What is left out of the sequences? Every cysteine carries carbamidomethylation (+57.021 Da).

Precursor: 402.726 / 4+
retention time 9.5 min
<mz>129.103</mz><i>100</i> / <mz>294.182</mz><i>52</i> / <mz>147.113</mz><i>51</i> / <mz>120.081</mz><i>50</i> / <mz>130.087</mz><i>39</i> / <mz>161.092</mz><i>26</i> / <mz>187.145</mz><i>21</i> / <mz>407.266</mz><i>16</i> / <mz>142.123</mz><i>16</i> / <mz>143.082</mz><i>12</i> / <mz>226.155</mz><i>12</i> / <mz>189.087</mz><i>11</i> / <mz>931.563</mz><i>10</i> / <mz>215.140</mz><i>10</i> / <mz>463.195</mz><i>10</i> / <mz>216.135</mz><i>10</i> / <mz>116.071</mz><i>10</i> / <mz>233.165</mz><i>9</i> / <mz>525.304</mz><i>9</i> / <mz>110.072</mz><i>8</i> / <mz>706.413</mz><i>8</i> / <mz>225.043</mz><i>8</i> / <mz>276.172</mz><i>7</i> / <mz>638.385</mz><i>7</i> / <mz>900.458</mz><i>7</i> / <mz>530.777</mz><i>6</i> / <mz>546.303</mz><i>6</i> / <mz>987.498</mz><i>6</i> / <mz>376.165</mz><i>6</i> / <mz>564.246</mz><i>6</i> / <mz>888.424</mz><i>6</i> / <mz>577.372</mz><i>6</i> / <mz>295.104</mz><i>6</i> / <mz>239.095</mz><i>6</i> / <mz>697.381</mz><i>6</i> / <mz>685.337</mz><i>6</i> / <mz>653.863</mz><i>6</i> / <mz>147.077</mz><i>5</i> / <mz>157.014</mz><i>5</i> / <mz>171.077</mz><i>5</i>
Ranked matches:
- ITSSKCPKEAVIFK, 99%
Calculated monoisotopic mass: 1606.8753 Da
Intensity explained: 80%
Bonds covered: 9 of 13
Protein match: C-C motif chemokine 2 (CCL2, P13500)
Protein positions: 54-67
Residues whose order the peaks leave open: I1-T2, S4-K5, P7-K8, A10-V11
Interpreted peaks:
147.113	y1
294.182	y2
407.266	y3
577.372	y5
706.413	y6
931.563	y8
546.303	y9++
653.863	y11++
697.381	y12++
215.140	b2
129.103	y1-H2O
130.087	y1-NH3
276.172	y2-H2O
187.145	a2
161.092	TS-CO internal
171.077	TS-H2O internal
189.087	TS internal
216.135	SK internal
226.155	PK internal
376.165	SKC internal
463.195	SSKC internal
525.304	PKEAV internal
638.385	PKEAVI internal
120.081	Imm-F

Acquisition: Species of origin: Homo sapiens. Supernatant of stimulated PBMCs, analysed by LC-MS/MS on a Q Exactive; technical injections a and b per donor. Recorded for this sample: material: PBMC supernatant (secretome). The protease here was trypsin. Fragmentation: HCD.